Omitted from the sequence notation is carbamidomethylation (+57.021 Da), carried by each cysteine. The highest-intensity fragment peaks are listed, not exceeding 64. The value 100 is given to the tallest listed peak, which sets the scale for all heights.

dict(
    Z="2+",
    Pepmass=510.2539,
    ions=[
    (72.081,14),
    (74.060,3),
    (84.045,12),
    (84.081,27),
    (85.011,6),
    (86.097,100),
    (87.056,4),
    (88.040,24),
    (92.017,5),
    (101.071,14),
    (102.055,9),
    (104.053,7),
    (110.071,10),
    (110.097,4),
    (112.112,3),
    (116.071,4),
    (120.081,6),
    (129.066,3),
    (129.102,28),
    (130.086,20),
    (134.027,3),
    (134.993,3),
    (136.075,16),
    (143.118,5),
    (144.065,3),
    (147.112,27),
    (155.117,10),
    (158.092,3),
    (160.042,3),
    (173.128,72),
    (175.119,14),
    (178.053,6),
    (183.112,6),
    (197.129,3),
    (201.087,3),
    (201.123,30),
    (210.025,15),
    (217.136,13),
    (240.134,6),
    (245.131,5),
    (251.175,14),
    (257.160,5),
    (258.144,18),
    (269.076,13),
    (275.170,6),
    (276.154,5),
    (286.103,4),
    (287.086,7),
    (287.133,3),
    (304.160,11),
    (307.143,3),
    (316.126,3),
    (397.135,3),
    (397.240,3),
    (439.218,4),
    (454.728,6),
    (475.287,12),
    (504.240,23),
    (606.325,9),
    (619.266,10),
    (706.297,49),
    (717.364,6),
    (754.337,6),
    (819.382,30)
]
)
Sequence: SLISDAEER, 0.99
Share of listed intensity explained: 50%; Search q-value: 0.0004; Protein: Keratin, type II cytoskeletal 1b (KRT77, Q7Z794); Protein positions: 408-416; Organism: Homo sapiens; Precursor neutral mass: 1018.493 Da; Residues whose order the peaks leave open: S1-L2, A6-E7
Interpreted peaks:
| m/z | ion |
|---|---|
| 84.05 | immonium E-H2O |
| 86.10 | immonium L/I |
| 88.04 | immonium D |
| 102.06 | immonium E |
| 158.09 | y1-NH3 |
| 173.13 | a2 |
| 175.12 | y1 |
| 183.11 | b2-H2O |
| 201.09 | internal-AE |
| 201.12 | b2 |
| 287.13 | y2-NH3 |
| 304.16 | y2 |
| 504.24 | y4 |
| 619.27 | y5 |
| 706.30 | y6 |
| 819.38 | y7 |

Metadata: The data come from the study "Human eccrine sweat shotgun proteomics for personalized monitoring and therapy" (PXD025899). Sample organism: Homo sapiens. The protease here was trypsin. The instrument in this experiment was Q Exactive Plus. Where isotope peaks gave a fragment's charge, it was converted to its singly charged m/z.